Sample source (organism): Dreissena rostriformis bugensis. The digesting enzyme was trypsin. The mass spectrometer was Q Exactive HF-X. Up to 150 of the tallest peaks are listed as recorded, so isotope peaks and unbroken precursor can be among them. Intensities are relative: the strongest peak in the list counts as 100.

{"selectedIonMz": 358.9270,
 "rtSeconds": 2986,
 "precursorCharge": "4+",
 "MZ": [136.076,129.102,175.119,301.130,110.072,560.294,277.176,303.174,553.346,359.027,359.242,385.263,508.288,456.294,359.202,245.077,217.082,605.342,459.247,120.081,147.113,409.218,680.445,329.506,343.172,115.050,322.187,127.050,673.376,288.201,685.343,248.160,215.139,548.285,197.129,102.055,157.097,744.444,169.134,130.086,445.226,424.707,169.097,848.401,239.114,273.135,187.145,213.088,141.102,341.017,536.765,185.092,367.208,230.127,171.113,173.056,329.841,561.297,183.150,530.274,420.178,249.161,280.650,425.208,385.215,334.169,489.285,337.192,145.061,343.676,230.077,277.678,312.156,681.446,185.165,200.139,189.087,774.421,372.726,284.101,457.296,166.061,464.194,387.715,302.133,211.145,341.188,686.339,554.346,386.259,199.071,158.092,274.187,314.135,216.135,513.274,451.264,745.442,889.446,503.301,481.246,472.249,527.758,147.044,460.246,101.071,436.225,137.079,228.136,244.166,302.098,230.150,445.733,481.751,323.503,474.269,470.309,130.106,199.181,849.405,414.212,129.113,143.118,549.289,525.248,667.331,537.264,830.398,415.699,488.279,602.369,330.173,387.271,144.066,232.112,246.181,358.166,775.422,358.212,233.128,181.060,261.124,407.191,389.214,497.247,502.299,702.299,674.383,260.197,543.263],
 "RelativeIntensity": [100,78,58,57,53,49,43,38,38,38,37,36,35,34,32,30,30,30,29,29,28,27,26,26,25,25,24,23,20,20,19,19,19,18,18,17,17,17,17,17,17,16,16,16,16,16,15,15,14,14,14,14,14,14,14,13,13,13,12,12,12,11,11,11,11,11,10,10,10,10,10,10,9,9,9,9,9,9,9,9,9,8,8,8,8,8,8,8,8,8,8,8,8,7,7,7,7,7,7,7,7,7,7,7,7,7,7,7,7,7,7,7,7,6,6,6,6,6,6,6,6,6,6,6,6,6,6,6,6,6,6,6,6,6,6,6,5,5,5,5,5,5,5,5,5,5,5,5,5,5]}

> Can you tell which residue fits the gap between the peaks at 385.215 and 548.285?
Here the gap is 163.070, a match for tyrosine (Y) with its residue mass of 163.063.

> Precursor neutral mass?
Multiplying (m/z − 1.00728) by 4 gives a neutral mass of 1431.679 Da.

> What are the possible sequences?
LGGDELYHYHTK (confidence 99%)

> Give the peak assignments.
Imm-E	102.055
Imm-H	110.072
y1-H2O	129.102
y1-NH3	130.086
y1-H2O+i	130.106
Imm-Y	136.076
Imm-Y+i	137.079
a2	143.118
y1	147.113
b2	171.113
a3	200.139
b3	228.136
int GGD	230.077
y2-H2O	230.150
y2	248.160
int GDE	302.098
y5-H2O²⁺	334.169
y5²⁺	343.172
y5²⁺+i	343.676
y3-H2O	367.208
y3	385.215
int LYH	414.212
y6-H2O²⁺	415.699
y6²⁺	424.707
y6²⁺+i	425.208
int YHY	464.194
y7-H2O²⁺	472.249
y7²⁺	481.246
y7²⁺+i	481.751
y4-H2O	530.274
y8-H2O²⁺	536.765
y8-H2O²⁺+i	537.264
y4	548.285
y4+i	549.289
y5-H2O	667.331
y5	685.343
y6-H2O	830.398
y6	848.401
y6+i	849.405

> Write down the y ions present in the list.
y1, y2, y3, y4, y5, y6 and y7.

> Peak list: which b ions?
b2 and b3.

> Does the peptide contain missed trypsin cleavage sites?
None.

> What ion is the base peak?
For m/z 136.076, the assignment is Imm-Y: the immonium ion of tyrosine.